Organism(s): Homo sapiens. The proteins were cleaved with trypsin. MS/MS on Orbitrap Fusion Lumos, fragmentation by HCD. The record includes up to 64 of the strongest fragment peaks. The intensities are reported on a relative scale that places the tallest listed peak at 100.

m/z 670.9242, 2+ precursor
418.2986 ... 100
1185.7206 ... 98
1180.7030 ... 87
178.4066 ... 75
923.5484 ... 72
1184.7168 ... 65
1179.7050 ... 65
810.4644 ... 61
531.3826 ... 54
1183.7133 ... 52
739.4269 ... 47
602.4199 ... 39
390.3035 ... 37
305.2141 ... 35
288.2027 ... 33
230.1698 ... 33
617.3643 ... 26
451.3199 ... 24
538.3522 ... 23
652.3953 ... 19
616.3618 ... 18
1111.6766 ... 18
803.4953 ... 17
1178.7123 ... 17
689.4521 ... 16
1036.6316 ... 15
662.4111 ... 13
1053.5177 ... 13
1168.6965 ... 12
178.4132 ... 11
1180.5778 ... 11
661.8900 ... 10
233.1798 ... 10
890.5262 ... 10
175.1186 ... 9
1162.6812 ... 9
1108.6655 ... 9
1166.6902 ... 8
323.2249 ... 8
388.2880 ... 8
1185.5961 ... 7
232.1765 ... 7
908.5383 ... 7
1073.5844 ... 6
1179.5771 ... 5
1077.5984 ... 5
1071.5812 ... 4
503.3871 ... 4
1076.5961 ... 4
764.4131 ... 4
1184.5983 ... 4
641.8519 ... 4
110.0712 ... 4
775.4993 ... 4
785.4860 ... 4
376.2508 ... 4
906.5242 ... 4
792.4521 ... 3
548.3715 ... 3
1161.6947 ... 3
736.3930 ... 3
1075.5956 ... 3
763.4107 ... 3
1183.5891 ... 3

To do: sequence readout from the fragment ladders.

Since the precursor at m/z 670.9242 has charge 2+, its neutral mass is 1339.834 Da.

The y series is read from the C-terminus and starts from water plus a proton (19.018):
y1 451.3199: +432.3021 = K(+304.21)
y2 538.3522: +87.0323 = S
y3 652.3953: +114.0431 = N
y4 739.4269: +87.0316 = S
y5 810.4644: +71.0375 = A
y6 923.5484: +113.0840 = L/I
Gap between the last y ion and the whole peptide (MH+): 417.29 = L/I with the terminal +304.21

b series, N-terminal residue first, counted from a proton (1.007):
b1 418.2986: +417.2913 = L/I with the terminal +304.21
b2 531.3826: +113.0840 = L/I
b3 602.4199: +71.0373 = A
b4 689.4521: +87.0322 = S
b5 803.4953: +114.0432 = N
b6 890.5262: +87.0309 = S
Between the last b ion and the whole peptide (MH+ - H2O): 432.30 = K(+304.21)

This spectrum was matched to [TMTpro]-IIASNSK[TMTpro], which has a computed mass of 1339.832 Da. Caveat: nothing in these steps tells L from I.

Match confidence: firm, 99%
Ions assigned:
- 418.2986: b1
- 923.5484: y6
- 810.4644: y5
- 531.3826: b2
- 739.4269: y4
- 602.4199: b3
- 390.3035: a1
- 305.2141: tag ion
- 451.3199: y1
- 538.3522: y2
- 652.3953: y3
- 803.4953: b5
- 689.4521: b4
- 662.4111: precursor-NH3^2
- 890.5262: b6
- 503.3871: a2
- 775.4993: a5
- 785.4860: b5-H2O
- 906.5242: y6-NH3
- 792.4521: y5-H2O